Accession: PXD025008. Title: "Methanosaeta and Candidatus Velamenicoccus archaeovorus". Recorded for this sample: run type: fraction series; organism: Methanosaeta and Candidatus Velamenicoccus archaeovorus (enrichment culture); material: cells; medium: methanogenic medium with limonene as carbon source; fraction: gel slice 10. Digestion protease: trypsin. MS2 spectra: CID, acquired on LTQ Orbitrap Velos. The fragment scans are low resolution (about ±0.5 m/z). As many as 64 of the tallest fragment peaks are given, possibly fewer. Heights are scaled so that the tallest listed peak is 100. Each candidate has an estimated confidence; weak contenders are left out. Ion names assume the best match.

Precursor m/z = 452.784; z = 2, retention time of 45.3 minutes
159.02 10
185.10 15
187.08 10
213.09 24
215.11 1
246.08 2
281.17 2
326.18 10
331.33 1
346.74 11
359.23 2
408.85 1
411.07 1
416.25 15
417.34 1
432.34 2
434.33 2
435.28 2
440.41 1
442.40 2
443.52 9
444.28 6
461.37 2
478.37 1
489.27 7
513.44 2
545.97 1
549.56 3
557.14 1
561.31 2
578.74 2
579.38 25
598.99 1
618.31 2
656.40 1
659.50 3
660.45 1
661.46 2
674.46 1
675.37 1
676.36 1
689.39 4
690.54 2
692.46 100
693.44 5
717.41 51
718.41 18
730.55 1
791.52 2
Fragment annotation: 692.46 (y6), 579.38 (y5), 213.09 (b2), 416.25 (y4), 185.10 (a2), 346.74 (y6^2), 326.18 (b3), 443.52 (p-18^2), 489.27 (b4), 693.44 (y6 iso1), 659.50 (b6), 461.37 (a4), 561.31 (y5-18), 417.34 (y4 iso1), 660.45 (b6 iso1)
Assignment: LVLYGLAR
Reliability: 99%
Chemical formula: C43H73N11O10; Intensity explained: 62%; Bonds covered: 4 of 7; Neutral mass: 903.553 Da